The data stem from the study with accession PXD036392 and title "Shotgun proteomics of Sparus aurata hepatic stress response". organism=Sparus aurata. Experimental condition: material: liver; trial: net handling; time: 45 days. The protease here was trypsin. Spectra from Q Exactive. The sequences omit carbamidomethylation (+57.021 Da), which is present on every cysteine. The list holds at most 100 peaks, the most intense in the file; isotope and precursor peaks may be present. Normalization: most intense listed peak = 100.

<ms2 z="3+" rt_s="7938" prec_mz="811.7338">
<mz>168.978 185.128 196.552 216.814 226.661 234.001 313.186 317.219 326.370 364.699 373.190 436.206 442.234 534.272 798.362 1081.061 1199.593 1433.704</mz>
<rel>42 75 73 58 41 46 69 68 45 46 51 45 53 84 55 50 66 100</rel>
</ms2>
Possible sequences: {"LAQWMIQEPHNVGTFFGCIGK": 0.90}
Mods: only the fixed ones
Precursor error: +1.1 ppm
Share of listed intensity explained: 48%
Protein: adenosine kinase (ADK, A0A671YU26)
Species: Sparus aurata
Neutral mass: 2432.180 Da
Order taken from the database: L1-A2, W4-E8, P9-H10, N11-F16, G17-C18, I19-K21
Peak annotations: 185.128 -> b2; 313.186 -> b3; 317.219 -> y3; 373.190 -> int MIQ; 534.272 -> y5; 1199.593 -> y11; 1433.704 -> y13